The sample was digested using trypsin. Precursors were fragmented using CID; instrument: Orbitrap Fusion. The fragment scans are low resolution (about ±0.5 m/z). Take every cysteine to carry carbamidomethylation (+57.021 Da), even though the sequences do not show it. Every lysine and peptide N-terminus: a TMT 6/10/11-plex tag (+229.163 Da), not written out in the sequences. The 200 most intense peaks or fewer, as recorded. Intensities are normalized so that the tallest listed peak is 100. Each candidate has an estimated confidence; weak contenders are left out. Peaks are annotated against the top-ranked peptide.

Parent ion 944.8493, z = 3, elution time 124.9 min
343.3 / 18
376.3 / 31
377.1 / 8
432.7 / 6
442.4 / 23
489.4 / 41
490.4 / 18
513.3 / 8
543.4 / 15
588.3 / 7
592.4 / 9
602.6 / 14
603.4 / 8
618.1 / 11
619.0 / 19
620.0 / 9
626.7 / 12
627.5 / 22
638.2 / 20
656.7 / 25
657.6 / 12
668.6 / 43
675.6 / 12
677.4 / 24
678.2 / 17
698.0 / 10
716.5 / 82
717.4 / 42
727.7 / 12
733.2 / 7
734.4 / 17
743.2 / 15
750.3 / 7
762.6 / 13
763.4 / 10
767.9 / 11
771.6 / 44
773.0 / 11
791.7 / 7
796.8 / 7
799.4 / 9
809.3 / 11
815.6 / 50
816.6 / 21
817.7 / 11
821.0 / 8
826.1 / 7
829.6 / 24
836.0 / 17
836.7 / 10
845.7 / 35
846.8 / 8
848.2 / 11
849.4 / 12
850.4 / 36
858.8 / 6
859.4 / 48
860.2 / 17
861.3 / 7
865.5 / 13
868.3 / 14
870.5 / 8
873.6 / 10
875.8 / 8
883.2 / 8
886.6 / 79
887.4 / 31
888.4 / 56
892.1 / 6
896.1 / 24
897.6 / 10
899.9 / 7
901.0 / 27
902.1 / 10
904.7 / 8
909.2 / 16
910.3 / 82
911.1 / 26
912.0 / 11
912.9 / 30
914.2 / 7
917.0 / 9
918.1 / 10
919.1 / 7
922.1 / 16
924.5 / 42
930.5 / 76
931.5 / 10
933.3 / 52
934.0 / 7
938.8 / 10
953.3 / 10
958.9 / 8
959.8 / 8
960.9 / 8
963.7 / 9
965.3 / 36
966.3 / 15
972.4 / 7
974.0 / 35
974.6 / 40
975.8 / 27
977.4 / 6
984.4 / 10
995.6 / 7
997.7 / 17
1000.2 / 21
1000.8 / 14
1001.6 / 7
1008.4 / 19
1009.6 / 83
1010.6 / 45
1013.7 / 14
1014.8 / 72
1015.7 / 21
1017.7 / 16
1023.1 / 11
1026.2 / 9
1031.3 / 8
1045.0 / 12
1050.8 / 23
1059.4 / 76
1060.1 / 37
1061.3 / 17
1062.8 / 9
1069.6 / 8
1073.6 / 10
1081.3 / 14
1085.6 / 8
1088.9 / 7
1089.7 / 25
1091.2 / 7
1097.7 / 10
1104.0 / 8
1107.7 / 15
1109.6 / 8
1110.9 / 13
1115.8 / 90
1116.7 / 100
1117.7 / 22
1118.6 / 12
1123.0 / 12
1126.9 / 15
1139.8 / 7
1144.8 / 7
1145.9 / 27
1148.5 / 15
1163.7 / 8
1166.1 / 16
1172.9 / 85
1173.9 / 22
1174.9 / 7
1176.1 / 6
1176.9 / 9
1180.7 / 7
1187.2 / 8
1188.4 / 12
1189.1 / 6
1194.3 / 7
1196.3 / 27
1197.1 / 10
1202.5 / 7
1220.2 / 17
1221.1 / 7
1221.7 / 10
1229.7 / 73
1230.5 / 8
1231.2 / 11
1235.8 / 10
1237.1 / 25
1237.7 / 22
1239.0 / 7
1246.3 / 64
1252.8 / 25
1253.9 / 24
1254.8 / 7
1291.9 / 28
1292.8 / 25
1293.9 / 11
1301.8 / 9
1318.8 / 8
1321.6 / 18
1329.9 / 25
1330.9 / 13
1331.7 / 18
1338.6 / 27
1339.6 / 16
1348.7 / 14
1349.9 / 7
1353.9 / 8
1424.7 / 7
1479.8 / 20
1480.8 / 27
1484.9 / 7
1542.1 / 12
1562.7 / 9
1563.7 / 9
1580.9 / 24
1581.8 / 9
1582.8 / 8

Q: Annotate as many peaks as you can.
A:
y1 +K: 376.3
y2 +L: 489.4
y3 +L: 602.6
y4 +N: 716.5
y5 +V: 815.6
y7 +QA: 1014.8
y8 +T: 1115.8
y9 +H: 1252.8
y10 +T: 1353.9
y11 +M: 1484.9
y11(2+): 743.2
y12(2+) +G: 771.6
y13(2+) +E: 836.0
y15(2+) +ST: 930.5
y19(2+): 1145.9
y20(2+) +T: 1196.3
b1 +I: 343.3
b2 +V: 442.4
b3 +T: 543.4
b6 +ICG: 873.6
b7 +T: 974.6
b11: 1348.7
b12 +M: 1479.8
b14(2+) +TH: 859.4
b15(2+) +T: 910.3
b16(2+) +Q: 974.0
b18(2+) +AV: 1059.4
b20(2+) +NL: 1172.9
y8-H2O: 1097.7
y9-NH3: 1235.8
y20-H2O(2+): 1187.2
y6 or y14(2+): 886.6
y1 isotope: 377.1
y2 isotope: 490.4
y4 isotope: 717.4
y5 isotope: 816.6
b7 isotope: 975.8
y7 isotope: 1015.7
y9 isotope: 1253.9
b11 isotope: 1349.9

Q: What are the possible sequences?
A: IVTICGTSTEGMTHTQAVNLLK - high